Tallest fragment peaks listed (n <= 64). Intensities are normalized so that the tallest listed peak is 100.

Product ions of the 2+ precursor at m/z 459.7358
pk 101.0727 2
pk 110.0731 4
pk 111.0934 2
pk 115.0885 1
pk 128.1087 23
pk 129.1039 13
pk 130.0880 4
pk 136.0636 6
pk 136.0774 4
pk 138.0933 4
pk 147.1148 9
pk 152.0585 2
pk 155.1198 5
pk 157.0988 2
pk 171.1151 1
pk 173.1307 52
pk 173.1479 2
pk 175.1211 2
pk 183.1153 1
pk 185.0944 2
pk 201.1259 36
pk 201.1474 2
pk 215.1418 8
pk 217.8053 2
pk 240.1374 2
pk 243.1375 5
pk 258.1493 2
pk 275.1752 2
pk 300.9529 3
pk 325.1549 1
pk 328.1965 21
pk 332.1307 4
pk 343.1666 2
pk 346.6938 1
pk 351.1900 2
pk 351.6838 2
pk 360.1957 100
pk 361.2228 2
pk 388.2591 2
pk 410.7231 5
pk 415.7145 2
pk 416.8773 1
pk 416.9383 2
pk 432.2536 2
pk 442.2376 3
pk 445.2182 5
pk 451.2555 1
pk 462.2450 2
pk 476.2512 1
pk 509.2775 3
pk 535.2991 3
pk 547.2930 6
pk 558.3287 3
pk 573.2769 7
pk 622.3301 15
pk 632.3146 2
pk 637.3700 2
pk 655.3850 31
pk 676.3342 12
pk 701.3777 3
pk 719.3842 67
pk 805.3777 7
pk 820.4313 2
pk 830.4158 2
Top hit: IEEADVSR
Match confidence: 0.90
Modifications: none | Precursor mass error: +12.6 ppm | Explained intensity: 8% | Observed mass: 917.457 Da | Termini: one end was not made by the enzyme
Peak identities:
m/z 676.33: y6
m/z 215.14: a2
m/z 805.38: y7
m/z 547.29: y5
m/z 243.14: b2
m/z 361.22: y3
m/z 175.12: y1
m/z 476.25: y4

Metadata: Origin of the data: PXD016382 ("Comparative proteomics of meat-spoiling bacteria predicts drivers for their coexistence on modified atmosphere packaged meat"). The sample: material: bacterial cells; medium: meat simulation medium; time: exponential growth phase. The enzyme used for digestion was trypsin. Tandem mass spectra were obtained on Q Exactive HF-X by means of HCD fragmentation.